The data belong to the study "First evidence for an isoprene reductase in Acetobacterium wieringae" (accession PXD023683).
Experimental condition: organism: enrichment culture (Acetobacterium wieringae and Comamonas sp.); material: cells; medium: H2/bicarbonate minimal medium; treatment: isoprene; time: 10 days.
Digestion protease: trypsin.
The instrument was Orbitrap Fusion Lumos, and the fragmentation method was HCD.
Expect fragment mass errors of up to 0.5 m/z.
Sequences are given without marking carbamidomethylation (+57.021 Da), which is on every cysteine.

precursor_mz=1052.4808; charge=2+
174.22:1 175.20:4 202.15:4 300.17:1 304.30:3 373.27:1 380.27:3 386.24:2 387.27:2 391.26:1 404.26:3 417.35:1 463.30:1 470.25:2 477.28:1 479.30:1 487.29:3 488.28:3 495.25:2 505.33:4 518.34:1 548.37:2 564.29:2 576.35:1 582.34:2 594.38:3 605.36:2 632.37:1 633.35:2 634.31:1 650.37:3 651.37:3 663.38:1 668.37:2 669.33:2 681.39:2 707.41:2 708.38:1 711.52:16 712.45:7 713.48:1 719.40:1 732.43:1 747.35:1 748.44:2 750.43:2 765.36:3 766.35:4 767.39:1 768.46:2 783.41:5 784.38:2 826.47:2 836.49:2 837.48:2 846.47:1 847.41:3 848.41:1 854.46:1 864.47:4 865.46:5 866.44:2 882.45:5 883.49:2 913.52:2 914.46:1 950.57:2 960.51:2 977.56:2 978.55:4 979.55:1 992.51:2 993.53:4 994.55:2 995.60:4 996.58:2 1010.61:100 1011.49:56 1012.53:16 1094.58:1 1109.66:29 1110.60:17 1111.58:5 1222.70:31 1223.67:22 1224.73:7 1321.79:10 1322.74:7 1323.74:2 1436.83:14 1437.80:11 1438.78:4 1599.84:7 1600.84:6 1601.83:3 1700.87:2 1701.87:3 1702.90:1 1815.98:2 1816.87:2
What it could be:
* NSSDTYDVLVPSDYMIER - 99%
Modifications: none | Molecular formula: C90H138N22O34S | Theoretical neutral mass: 2102.9467 Da | Precursor mass error: +0.2 ppm | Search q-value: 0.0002
Fragment matches: y1 175.20, y2 304.30, y3 417.35, y4 548.37, y5 711.52, y6 826.47, y7 913.52, y8 1010.61, y9 1109.66, y10 1222.70, y11 1321.79, y12 1436.83, y13 1599.84, y14 1700.87, b2 202.15, b4 404.26, b5 505.33, b7 783.41, b8 882.45, b10 1094.58, y8-H2O 992.51, y8-NH3 993.53, b4-H2O 386.24, b5-H2O 487.29, b6-H2O 650.37, b6-NH3 651.37, b7-H2O 765.36, b7-NH3 766.35, b8-H2O 864.47, b8-NH3 865.46, b9-H2O 977.56, b9-NH3 978.55, y5 isotope 712.45, b7-NH3 isotope 767.39, b7 isotope 784.38, b8-NH3 isotope 866.44, b8 isotope 883.49, y7 isotope 914.46, b9-NH3 isotope 979.55, y8-NH3 isotope 994.55, y8 isotope 1011.49, y9 isotope 1110.60, y10 isotope 1223.67, y11 isotope 1322.74, y12 isotope 1437.80, y13 isotope 1600.84, y14 isotope 1701.87